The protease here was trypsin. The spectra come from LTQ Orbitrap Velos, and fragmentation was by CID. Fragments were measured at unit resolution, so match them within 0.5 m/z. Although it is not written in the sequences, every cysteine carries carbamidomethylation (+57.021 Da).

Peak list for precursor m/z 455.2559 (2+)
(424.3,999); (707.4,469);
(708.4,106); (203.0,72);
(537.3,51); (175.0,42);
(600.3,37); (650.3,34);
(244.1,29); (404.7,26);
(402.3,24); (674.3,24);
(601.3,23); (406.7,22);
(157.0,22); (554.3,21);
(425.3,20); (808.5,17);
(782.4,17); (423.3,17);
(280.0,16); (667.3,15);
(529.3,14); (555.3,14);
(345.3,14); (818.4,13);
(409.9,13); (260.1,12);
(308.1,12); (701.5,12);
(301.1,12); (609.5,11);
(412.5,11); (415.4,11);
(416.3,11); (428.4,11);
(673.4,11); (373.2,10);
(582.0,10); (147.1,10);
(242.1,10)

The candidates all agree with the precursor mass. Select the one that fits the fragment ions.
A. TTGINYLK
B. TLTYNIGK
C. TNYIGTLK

A. Matching b and y ions: 10 for A, 3 for B and 5 for C.

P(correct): 99%
Annotated peaks: {"175.0": "a2", "203.0": "b2", "404.7": "y7 2+", "537.3": "y4", "707.4": "y6", "708.4": "y6 isotope"}